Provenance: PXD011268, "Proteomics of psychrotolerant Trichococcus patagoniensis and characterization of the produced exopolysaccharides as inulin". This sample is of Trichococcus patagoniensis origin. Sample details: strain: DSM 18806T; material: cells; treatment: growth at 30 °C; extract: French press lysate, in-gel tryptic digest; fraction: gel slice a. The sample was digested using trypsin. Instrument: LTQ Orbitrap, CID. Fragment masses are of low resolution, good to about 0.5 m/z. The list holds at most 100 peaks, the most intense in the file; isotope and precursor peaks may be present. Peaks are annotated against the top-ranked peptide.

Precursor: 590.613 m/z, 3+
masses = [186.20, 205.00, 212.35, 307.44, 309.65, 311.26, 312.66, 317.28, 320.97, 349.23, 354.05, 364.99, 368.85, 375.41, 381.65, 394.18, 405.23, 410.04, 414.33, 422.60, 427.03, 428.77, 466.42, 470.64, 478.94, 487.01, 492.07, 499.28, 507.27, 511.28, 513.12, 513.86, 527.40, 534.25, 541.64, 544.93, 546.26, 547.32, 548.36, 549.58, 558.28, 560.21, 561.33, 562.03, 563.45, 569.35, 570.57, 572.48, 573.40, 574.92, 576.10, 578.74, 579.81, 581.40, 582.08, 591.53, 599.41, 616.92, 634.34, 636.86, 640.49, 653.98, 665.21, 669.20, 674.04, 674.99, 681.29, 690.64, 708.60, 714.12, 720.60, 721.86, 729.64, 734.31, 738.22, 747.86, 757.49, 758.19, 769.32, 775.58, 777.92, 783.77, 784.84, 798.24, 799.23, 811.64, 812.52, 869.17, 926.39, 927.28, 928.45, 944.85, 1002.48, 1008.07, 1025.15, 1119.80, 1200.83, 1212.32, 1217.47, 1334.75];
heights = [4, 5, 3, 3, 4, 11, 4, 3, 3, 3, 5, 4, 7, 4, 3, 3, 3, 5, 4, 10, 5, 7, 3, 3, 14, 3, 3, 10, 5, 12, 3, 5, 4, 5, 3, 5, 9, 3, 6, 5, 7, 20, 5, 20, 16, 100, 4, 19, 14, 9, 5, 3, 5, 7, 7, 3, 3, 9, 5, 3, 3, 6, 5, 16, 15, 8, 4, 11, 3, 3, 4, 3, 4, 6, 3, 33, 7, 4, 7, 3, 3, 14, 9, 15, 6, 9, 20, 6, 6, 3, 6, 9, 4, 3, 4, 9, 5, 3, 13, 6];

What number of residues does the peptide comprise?
15 amino acid residues.

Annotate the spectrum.
478.94 = y8²⁺; 560.21 = y9²⁺; 616.92 = y10²⁺; 690.64 = y11²⁺; 747.86 = y12²⁺; 783.77 = y13²⁺; 811.64 = y14²⁺; 205.00 = b2; 798.24 = b14²⁺

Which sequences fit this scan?
M(+15.99)GADFLYSLDTLHDR - near certain

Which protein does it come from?
Elongation factor G (fusA, A0A2T5IP98), residues 141 to 155.

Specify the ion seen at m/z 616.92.
mz=616.92; ion=y10²⁺; description=the last 10 residues (LYSLDTLHDR), charge 2+

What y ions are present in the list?
y8, y9, y10, y11, y12, y13 and y14.